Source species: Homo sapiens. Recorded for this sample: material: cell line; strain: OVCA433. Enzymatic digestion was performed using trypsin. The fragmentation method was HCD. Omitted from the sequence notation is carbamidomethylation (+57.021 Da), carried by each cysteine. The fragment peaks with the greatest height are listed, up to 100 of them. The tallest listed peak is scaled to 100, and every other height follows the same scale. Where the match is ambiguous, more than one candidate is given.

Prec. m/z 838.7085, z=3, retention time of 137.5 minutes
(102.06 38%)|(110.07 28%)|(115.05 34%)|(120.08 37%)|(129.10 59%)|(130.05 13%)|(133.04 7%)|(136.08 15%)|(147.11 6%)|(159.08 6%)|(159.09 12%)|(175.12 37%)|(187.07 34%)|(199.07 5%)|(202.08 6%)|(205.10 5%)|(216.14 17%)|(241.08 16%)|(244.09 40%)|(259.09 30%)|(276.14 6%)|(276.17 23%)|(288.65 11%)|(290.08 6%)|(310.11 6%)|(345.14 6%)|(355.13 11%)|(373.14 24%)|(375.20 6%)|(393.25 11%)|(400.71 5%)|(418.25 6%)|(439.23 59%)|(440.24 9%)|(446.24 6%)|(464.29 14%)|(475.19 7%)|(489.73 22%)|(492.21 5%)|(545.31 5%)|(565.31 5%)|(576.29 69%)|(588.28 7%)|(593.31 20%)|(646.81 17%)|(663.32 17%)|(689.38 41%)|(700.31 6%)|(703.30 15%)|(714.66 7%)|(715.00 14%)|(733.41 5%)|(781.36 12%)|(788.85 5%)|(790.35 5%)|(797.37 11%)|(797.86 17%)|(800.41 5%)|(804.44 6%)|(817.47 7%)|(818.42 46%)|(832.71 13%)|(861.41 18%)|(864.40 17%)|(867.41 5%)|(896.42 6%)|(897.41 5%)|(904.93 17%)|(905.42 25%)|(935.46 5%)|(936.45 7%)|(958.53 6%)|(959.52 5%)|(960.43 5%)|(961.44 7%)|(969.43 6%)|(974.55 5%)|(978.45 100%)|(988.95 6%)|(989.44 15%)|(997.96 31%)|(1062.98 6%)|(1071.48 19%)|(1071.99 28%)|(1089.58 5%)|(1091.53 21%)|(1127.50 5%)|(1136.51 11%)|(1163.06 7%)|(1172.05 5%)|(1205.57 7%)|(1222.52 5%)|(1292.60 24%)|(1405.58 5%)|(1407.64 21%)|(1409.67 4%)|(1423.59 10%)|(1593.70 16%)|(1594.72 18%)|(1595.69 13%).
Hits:
1. GGEEFGESKWDSNICELHYTR, high, 99%
Mods: only the fixed ones | Theoretical neutral mass: 2513.0918 Da | Explained intensity: 75% | Bond coverage: 19 of 20 | Source protein: E3 ubiquitin-protein ligase RNF213 (RNF213, Q63HN8) | Residues: 404-424 | Species: Homo sapiens | Residues whose order the peaks leave open: none
Fragment matches: [(175.12, "y1"), (276.17, "y2"), (439.23, "y3"), (576.29, "y4"), (288.65, "y4++"), (689.38, "y5"), (818.42, "y6"), (978.45, "y7"), (489.73, "y7++"), (1091.53, "y8"), (1205.57, "y9"), (1292.60, "y10"), (646.81, "y10++"), (1407.64, "y11"), (1593.70, "y12"), (797.37, "y12++"), (861.41, "y13++"), (904.93, "y14++"), (969.43, "y15++"), (997.96, "y16++"), (1071.48, "y17++"), (115.05, "b2"), (244.09, "b3"), (373.14, "b4"), (1222.52, "b11"), (1423.59, "b13"), (800.41, "y6-H2O"), (400.71, "y6-H2O++"), (960.43, "y7-H2O"), (788.85, "y12-NH3++"), (896.42, "y14-NH3++"), (988.95, "y16-H2O++"), (989.44, "y16-NH3++"), (1062.98, "y17-NH3++"), (1127.50, "y18-NH3++"), (355.13, "b4-H2O"), (1405.58, "b13-H2O"), (345.14, "a4"), (832.71, "parent-H2O+++"), (159.08, "internal GE-CO"), (187.07, "internal GE"), (202.08, "internal SN"), (205.10, "internal FG"), (216.14, "internal SK"), (241.08, "internal EE-H2O"), (259.09, "internal EE"), (290.08, "internal CE"), (102.06, "immonium E"), (110.07, "immonium H"), (120.08, "immonium F"), (133.04, "immonium C(cam)"), (136.08, "immonium Y"), (159.09, "immonium W"), (797.86, "y12++ M+1"), (905.42, "y14++ M+1"), (1071.99, "y17++ M+1"), (1594.72, "y12 M+1")]